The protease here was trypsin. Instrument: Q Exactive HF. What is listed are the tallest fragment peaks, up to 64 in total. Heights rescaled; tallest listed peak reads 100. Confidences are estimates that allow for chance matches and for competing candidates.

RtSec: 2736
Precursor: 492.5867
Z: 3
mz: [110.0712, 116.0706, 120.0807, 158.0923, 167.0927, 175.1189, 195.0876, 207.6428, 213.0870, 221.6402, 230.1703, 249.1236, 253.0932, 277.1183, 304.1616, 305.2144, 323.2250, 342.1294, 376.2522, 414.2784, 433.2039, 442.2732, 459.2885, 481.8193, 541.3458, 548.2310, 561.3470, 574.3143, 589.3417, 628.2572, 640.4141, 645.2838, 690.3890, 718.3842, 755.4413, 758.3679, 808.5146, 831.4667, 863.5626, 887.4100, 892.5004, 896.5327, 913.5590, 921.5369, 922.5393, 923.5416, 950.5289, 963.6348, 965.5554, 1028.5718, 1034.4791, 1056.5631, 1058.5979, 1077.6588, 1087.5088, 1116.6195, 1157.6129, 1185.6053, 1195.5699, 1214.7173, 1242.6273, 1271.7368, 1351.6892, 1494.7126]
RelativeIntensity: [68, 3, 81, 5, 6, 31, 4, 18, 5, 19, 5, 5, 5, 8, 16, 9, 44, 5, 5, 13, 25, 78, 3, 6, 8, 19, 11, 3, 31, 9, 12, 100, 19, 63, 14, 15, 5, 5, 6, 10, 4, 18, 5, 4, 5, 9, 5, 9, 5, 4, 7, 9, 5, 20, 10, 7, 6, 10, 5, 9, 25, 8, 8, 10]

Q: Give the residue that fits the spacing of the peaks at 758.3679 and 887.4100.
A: The gap equals 129.0421 and corresponds to glutamate (E), which has a residue mass of 129.0426.

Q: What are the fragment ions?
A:
* 175.1189 = y1 +R
* 304.1616 = y2 +E
* 433.2039 = y3 +E
* 548.2310 = y4 +D
* 645.2838 = y5 +P
* 758.3679 = y6 +I
* 887.4100 = y7 +E
* 1034.4791 = y8 +F
* 442.2732 = b1 +[+304.2071]-H
* 221.6402 = b1^2
* 589.3417 = b2 +F
* 718.3842 = b3 +E
* 831.4667 = b4 +I
* 158.0923 = y1-NH3
* 628.2572 = y5-NH3
* 414.2784 = a1
* 561.3470 = a2
* 690.3890 = a3
* 213.0870 = PD internal
* 249.1236 = FE-CO internal
* 277.1183 = FE internal
* 342.1294 = PDE internal
* 110.0712 = immonium H
* 120.0807 = immonium F
* 305.2144 = intact tag

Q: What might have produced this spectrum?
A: [+304.2071]-HFEIPDEER
Conf.: 0.99
Other candidates: nothing close

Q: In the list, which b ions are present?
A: b1, b2, b3 and b4.